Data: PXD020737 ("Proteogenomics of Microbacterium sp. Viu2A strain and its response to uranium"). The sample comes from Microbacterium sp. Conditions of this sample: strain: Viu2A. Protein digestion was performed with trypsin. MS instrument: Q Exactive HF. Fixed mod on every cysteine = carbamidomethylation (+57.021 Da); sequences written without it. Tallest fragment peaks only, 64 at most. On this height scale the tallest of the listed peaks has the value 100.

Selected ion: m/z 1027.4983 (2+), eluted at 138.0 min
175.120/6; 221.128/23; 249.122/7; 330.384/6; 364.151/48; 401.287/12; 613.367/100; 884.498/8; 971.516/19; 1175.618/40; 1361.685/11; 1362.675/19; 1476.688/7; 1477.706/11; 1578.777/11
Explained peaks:
ion	m/z
y1	175.120
a2	221.128
b2	249.122
b3	364.151
y3	401.287
y5	613.367
y8	884.498
y9	971.516
y11	1175.618
y12	1361.685
y13	1476.688
Call: TFDLTDWGFSGVDPDLLR
Match confidence: confident, 99%
Alternative assignments: none found
Mods: none | Calculated monoisotopic mass: 2052.9793 Da | Explained intensity: 86% | Precursor neutral mass: 2052.982 Da | Stretches of unproven order: T1-F2, L4-T5, G8-F9, G11-D13, P14-D15